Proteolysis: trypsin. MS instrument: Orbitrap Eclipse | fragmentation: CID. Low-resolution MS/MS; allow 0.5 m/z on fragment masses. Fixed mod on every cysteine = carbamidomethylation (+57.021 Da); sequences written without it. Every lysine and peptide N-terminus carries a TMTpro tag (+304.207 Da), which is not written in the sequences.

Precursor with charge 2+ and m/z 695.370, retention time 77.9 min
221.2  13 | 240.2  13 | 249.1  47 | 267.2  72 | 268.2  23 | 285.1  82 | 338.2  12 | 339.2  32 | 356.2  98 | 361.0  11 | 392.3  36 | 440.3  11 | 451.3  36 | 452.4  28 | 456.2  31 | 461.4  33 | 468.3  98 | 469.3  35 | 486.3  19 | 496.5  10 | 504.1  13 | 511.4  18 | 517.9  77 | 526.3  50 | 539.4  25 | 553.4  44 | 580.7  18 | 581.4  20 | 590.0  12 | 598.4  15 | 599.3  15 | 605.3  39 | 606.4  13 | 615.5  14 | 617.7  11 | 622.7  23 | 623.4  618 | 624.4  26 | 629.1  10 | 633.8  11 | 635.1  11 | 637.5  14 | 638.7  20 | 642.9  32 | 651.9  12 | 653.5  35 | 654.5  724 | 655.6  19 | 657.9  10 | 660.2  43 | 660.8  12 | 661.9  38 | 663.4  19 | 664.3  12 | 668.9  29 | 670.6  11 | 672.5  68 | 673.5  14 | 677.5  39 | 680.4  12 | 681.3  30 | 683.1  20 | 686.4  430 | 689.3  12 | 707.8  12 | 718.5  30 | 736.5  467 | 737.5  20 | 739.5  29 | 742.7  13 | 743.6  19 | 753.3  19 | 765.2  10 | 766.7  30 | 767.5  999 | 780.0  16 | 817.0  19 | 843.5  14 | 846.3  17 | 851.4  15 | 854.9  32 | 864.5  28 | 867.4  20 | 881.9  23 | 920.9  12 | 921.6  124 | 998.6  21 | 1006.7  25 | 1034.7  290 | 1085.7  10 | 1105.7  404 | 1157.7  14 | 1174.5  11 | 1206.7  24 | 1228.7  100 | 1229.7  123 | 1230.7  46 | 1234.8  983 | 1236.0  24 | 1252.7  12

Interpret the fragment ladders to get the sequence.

In neutral form, the 2+ precursor at m/z 695.370 has a mass of 1388.725 Da.

The y ladder begins at 19.018 (water plus a proton) and is read from the C-terminus:
y2 285.1: +266.1 = a gap (could be E + H, in either order)
y3 356.2: +71.1 = A
y5 526.3: +170.1 = a gap (could be A + V, or G + L/I, in either order)
y6 623.4: +97.1 = P
y7 736.5: +113.1 = L/I
y9 998.6: +262.1 = a gap (could be D + F, or D + M(+15.99), or M + M, or V + Y, in either order)
Beyond the last y ion, up to the whole peptide (MH+): 391.1 = S with the terminal +304.21

b series | from N-terminus | start H+ (1.007):
b1 392.3: +391.3 = S with the terminal +304.21
b2 539.4: +147.1 = F
b3 654.5: +115.1 = D
b4 767.5: +113.0 = L/I
b5 864.5: +97.0 = P
b6 921.6: +57.1 = G
b7 1034.7: +113.1 = L/I
b8 1105.7: +71.0 = A
b9 1234.8: +129.1 = E
Whole peptide (MH+, less water) minus the last b ion: 136.9 = H

The matching peptide is SFDIPGLAEH; 1388.726 Da is its calculated mass. Telling L from I takes more than these masses.

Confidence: 0.99
Ion assignments: 267.2: y2-H2O, 285.1: y2, 339.2: y3-NH3, 356.2: y3, 392.3: b1, 451.3: y4-H2O, 526.3: y5, 539.4: b2, 605.3: y6-H2O, 606.4: y6-H2O M+1, 623.4: y6, 624.4: y6 M+1, 654.5: b3, 655.6: b3 M+1, 686.4: precursor-H2O^2+, 718.5: y7-H2O, 736.5: y7, 737.5: y7 M+1, 739.5: a4, 767.5: b4, 864.5: b5, 921.6: b6, 998.6: y9, 1006.7: a7, 1034.7: b7, 1105.7: b8, 1206.7: a9, 1234.8: b9